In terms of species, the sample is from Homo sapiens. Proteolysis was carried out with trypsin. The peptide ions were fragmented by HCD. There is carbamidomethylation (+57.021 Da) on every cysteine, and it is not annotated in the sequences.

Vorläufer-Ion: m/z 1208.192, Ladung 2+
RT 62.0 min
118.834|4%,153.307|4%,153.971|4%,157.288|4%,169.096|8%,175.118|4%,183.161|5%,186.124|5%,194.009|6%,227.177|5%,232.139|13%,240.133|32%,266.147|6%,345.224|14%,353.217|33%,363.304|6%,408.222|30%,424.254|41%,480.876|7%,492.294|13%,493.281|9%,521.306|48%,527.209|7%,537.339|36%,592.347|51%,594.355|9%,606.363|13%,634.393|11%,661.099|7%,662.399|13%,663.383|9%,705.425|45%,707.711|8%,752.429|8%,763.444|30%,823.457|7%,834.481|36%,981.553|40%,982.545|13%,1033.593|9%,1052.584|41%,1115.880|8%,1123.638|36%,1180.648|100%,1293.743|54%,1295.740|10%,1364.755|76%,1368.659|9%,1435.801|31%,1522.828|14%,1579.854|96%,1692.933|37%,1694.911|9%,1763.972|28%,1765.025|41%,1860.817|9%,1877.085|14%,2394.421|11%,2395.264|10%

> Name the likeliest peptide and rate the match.
LSVPAALALGSAALGAAFATGLFLGR
Match probability: 99%

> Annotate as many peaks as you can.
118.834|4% [n/a],153.307|4% [n/a],153.971|4% [n/a],157.288|4% [n/a],169.096|8% [internal PA],175.118|4% [y(1)],183.161|5% [n/a],186.124|5% [n/a],194.009|6% [n/a],227.177|5% [n/a],232.139|13% [y(2)],240.133|32% [internal PAA],266.147|6% [n/a],345.224|14% [y(3)],353.217|33% [internal PAAL],363.304|6% [n/a],408.222|30% [n/a],424.254|41% [internal PAALA],480.876|7% [n/a],492.294|13% [y(4)],493.281|9% [n/a],521.306|48% [b(6)-H2O],527.209|7% [n/a],537.339|36% [internal PAALAL],592.347|51% [n/a],594.355|9% [n/a],606.363|13% [n/a],634.393|11% [b(7)-H2O],661.099|7% [n/a],662.399|13% [y(6)],663.383|9% [n/a],705.425|45% [b(8)-H2O],707.711|8% [n/a],752.429|8% [n/a],763.444|30% [y(7)],823.457|7% [n/a],834.481|36% [y(8)],981.553|40% [y(9)],982.545|13% [n/a],1033.593|9% [b(12)-H2O],1052.584|41% [y(10)],1115.880|8% [n/a],1123.638|36% [y(11)],1180.648|100% [y(12)],1293.743|54% [y(13)],1295.740|10% [n/a],1364.755|76% [y(14)],1368.659|9% [n/a],1435.801|31% [y(15)],1522.828|14% [y(16)],1579.854|96% [y(17)],1692.933|37% [y(18)],1694.911|9% [n/a],1763.972|28% [y(19)],1765.025|41% [n/a],1860.817|9% [n/a],1877.085|14% [y(20)],2394.421|11% [n/a],2395.264|10% [n/a]